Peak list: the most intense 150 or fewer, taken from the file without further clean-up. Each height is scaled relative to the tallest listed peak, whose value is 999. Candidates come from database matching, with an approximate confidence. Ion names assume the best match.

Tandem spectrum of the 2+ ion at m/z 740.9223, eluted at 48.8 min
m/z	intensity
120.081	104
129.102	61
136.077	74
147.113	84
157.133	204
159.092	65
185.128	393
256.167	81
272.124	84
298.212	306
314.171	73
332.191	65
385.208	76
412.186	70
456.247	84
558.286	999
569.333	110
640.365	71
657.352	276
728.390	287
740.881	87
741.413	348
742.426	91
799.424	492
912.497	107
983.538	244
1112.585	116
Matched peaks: y5 = 558.286; y8 = 799.424; b2 = 185.128; b3 = 298.212; y7 = 728.390; y6 = 657.352; y10 = 983.538; a2 = 157.133; y11 = 1112.585; b6 = 569.333; y9 = 912.497; y1 = 147.113; int AEA = 272.124; int LAEA = 385.208; int LAE = 314.171; y3 = 332.191; y1-H2O = 129.102
Suggested sequence: ALLAEALAAVPEGQK, probability 99%
Calculated mass: 1479.8297 Da
Precursor mass error: +0.2 ppm
Matched intensity: 79%
Bonds covered: 11 of 14
Residues whose order the peaks leave open: A1-L2, P11-E12, G13-Q14

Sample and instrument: Source species: Amycolatopsis mediterranei S699. Experimental condition: material: cells. The proteins had been digested by trypsin. The instrument in this experiment was Q Exactive.